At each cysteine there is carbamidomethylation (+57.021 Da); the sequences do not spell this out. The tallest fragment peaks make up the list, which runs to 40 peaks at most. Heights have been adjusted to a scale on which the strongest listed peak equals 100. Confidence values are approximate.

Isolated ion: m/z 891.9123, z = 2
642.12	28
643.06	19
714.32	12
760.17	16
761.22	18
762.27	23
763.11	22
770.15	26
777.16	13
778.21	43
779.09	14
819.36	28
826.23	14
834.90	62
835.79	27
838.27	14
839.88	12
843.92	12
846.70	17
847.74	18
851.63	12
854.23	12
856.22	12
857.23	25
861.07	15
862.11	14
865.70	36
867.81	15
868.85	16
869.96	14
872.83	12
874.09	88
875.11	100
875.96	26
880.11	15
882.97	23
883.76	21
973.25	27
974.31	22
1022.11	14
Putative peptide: SLCYLM(+15.99)NDQPDAALR
P(correct): 60%
Observed mass: 1781.810 Da
Interpreted peaks: parent-H2O++ = 882.97

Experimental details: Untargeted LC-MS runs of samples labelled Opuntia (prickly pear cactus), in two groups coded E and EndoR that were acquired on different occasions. The protein sample was treated with trypsin for digestion. Fragmentation = CID. Low-resolution MS/MS; allow 0.5 m/z on fragment masses.